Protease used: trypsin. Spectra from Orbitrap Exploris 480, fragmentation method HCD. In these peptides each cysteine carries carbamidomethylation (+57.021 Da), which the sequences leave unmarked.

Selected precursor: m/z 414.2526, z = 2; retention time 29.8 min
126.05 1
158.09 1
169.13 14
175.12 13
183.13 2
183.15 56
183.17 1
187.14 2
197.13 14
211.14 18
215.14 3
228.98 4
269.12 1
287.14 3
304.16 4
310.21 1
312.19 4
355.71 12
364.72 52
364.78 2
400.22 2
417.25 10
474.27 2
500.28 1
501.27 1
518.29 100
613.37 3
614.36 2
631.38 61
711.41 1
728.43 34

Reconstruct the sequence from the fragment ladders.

From precursor m/z 414.2526 and charge 2+, the neutral mass comes to 826.491 Da.

Reading the y ions from the C-terminus, with water plus a proton (19.018) as the start:
y1 175.12: +156.10 = R
y2 304.16: +129.04 = E
y3 417.25: +113.09 = L/I
y4 518.29: +101.04 = T
y5 631.38: +113.09 = L/I
y6 728.43: +97.05 = P
Taking the last y ion from MH+ leaves 99.07 = V

b ions in order from the N-terminus, measured from a proton (1.007):
b2 197.13: +196.12 = a mass that would fit P + V
b3 310.21: +113.08 = L/I

The matched peptide is VPITIER, calculated mass 826.491 Da. The steps do not tell L from I, so the letters chosen there are not shown by the ladders.

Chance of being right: 0.99
Identified fragments: 158.09: y_1-NH3+; 169.13: a_2+; 175.12: y_1+; 183.15: internal PI-CO; 187.14: internal IT-CO; 197.13: b_2+; 211.14: internal PI; 215.14: internal IT; 287.14: y_2-NH3+; 304.16: y_2+; 310.21: b_3+; 312.19: internal PIT; 355.71: y_6-H2O++; 364.72: y_6++; 400.22: y_3-NH3+; 417.25: y_3+; 500.28: y_4-H2O+; 501.27: y_4-NH3+; 518.29: y_4+; 613.37: y_5-H2O+; 631.38: y_5+; 711.41: y_6-NH3+; 728.43: y_6+